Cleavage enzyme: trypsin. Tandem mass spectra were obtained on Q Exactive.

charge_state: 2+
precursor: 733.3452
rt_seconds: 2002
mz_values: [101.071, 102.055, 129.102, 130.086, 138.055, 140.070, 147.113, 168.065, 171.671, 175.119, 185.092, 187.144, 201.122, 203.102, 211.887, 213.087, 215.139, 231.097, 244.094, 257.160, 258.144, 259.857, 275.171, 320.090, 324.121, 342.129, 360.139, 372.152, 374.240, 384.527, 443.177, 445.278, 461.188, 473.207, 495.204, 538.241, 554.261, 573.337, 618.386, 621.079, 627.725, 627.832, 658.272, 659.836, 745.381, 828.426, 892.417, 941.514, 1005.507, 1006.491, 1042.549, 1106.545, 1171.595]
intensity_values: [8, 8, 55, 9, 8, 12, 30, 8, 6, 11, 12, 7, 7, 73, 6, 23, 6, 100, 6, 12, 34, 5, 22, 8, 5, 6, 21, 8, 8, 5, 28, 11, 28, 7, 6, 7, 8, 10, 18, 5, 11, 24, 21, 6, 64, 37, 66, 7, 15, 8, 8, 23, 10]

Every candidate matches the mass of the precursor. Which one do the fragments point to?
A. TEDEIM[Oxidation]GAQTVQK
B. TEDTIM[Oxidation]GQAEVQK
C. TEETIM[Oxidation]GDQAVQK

Option C. A count of matched b and y ions gives 4 for A, 4 for B and 12 for C.

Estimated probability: 0.99
Fragment matches:
| m/z | ion |
|---|---|
| 101.071 | imm(Q) |
| 102.055 | imm(E) |
| 129.102 | y1-H2O |
| 130.086 | y1-NH3 |
| 147.113 | y1 |
| 187.144 | int TI-CO |
| 203.102 | a2 |
| 213.087 | b2-H2O |
| 215.139 | int TI |
| 231.097 | b2 |
| 244.094 | int DQ |
| 257.160 | y2-H2O |
| 258.144 | y2-NH3 |
| 275.171 | y2 |
| 320.090 | int M[Oxidation]GD |
| 342.129 | b3-H2O |
| 360.139 | b3 |
| 372.152 | int GDQA |
| 374.240 | y3 |
| 443.177 | b4-H2O |
| 445.278 | y4 |
| 461.188 | b4 |
| 573.337 | y5 |
| 745.381 | y7 |
| 828.426 | y8-CH4SO |
| 892.417 | y8 |
| 1005.507 | y9 |
| 1042.549 | y10-CH4SO |
| 1106.545 | y10 |
| 1171.595 | y11-CH4SO |